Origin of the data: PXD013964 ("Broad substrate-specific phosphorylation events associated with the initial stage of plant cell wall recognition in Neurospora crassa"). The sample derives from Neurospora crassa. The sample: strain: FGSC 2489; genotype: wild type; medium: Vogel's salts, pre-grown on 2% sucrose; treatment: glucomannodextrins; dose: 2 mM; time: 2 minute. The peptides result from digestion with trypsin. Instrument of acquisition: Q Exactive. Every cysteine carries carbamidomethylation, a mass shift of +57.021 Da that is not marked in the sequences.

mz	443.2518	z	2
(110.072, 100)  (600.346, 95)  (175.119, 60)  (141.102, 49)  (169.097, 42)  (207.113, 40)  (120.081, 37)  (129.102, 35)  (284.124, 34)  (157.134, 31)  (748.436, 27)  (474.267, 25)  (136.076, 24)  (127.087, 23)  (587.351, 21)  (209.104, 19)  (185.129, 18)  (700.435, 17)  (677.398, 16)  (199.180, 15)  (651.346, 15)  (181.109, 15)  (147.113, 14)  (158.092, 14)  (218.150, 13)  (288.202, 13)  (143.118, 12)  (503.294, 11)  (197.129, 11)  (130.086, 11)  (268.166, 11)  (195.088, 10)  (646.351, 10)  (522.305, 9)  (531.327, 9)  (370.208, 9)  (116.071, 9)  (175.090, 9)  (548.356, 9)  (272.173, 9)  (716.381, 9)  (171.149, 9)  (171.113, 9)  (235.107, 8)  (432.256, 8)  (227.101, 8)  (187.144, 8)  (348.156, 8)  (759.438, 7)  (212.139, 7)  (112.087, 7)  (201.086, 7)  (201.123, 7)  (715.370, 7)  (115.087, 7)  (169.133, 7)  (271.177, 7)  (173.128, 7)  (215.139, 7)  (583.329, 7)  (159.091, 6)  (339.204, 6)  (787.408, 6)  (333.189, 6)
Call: HAEFLLR, 99%
Elemental formula: C41H64N12O10 | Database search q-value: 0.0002 | Source protein: PX domain-containing protein (NCU11324, V5IR65) | Neutral mass: 884.489 Da
Explained peaks:
110.072 imm H
112.087 imm R-NH3
120.081 imm F
158.092 y1-NH3+
175.119 y1+
181.109 a2+
209.104 b2+
271.177 y2-NH3+
288.202 y2+
339.204 y5++
348.156 int AEF
531.327 y4-NH3+
548.356 y4+
677.398 y5+
748.436 y6+